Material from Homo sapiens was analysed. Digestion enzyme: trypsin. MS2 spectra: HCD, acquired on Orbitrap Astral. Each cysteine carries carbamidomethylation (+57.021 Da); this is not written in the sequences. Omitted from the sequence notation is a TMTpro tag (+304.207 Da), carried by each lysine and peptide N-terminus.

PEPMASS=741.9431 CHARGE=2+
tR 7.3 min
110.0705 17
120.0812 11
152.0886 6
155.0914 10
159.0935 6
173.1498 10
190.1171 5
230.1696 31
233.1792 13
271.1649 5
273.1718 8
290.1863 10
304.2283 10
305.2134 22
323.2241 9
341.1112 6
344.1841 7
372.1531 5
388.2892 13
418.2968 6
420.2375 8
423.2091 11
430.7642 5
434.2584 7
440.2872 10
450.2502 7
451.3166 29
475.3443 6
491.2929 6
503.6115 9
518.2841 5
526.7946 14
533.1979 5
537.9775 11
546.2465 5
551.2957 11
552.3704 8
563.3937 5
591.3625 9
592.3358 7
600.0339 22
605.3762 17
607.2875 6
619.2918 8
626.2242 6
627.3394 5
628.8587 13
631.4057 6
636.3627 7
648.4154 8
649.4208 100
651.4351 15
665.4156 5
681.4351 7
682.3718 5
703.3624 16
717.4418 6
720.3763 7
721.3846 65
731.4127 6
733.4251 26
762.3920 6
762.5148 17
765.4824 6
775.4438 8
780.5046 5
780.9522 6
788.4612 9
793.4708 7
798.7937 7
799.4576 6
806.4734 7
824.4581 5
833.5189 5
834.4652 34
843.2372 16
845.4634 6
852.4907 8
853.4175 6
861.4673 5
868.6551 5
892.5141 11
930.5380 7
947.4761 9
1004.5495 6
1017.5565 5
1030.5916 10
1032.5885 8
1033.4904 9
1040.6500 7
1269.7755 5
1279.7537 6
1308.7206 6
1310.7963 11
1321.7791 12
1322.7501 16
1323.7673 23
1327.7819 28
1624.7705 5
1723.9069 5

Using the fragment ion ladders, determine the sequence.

At charge 2+, a precursor m/z of 741.9431 gives a neutral mass of 1481.872 Da.

y ions, from the C-terminus, starting at water plus a proton (19.018):
y1 451.3166: +432.2988 = K(+304.21)
y2 552.3704: +101.0538 = T
y3 649.4208: +97.0504 = P
y4 762.5148: +113.0940 = L/I
The last y ion falls 720.36 short of MH+, which corresponds to an unassigned stretch

From the N-terminus, the b series, with one proton (1.007) as its origin:
b1 491.2929: +490.2856 = W with the terminal +304.21
b2 592.3358: +101.0429 = T
b3 721.3846: +129.0488 = E
b4 834.4652: +113.0806 = L/I
From the final b ion to the full peptide (MH+, water subtracted): 630.40 = an unassigned stretch

The match is the peptide WTEIPTK. Its calculated mass is 1481.874 Da. The steps do not tell L from I, so the letters chosen there are not shown by the ladders.

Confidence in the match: 0.98
Peaks accounted for:
imm W: 159.09
intact tag: 305.21
int(TEI): 344.18
y(1): 451.32
b(1): 491.29
y(2): 552.37
b(2): 592.34
y(3)-18: 631.41
y(3): 649.42
b(3)-18: 703.36
b(3): 721.38
p-17^2: 733.43
y(4): 762.51
a(4): 806.47
b(4): 834.47
b(6): 1032.59